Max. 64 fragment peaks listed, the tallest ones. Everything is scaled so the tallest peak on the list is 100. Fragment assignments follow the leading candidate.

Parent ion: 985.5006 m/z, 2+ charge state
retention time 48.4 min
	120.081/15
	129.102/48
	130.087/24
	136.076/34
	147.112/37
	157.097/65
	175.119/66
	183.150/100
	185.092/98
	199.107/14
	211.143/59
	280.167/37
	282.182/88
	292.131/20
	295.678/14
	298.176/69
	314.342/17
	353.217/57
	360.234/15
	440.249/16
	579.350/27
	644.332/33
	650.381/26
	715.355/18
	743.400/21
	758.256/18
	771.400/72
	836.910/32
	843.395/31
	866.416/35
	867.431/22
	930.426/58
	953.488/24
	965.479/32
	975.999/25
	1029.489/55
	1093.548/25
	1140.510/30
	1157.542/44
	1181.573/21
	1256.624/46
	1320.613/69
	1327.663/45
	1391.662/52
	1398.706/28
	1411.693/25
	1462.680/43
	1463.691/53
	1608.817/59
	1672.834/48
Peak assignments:
m/z 147.112: y1
m/z 843.395: y7
m/z 930.426: y8
m/z 1029.489: y9
m/z 1157.542: y10
m/z 1320.613: y11
m/z 1391.662: y12
m/z 1462.680: y13
m/z 1672.834: y15
m/z 836.910: y15++
m/z 185.092: b2
m/z 298.176: b3
m/z 579.350: b6
m/z 650.381: b7
m/z 129.102: y1-H2O
m/z 130.087: y1-NH3
m/z 1093.548: y10-CH4SO
m/z 1140.510: y10-NH3
m/z 1608.817: y15-CH4SO
m/z 280.167: b3-H2O
m/z 157.097: a2
m/z 183.150: internal PL-CO
m/z 211.143: internal PL
m/z 282.182: internal PIA
m/z 292.131: internal YQ
m/z 353.217: internal PIAA
m/z 136.076: Imm-Y
m/z 1463.691: y13 iso1
Proposed peptides: {"SPLPIAAYQVSGEYSM(+15.99)IK": "near certain, 99%"}
PTMs: oxidation on M16
Molecular formula: C89H140N20O28S
Share of listed intensity explained: 69%
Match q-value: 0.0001
Observed mass: 1968.987 Da
Residues the ladder does not order: S1-P2, P4-I5, G12-I17

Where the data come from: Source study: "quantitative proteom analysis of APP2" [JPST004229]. The sample originates from Arabidopsis thaliana. Protease used: trypsin. Instrument and fragmentation method: Orbitrap Exploris 480, HCD.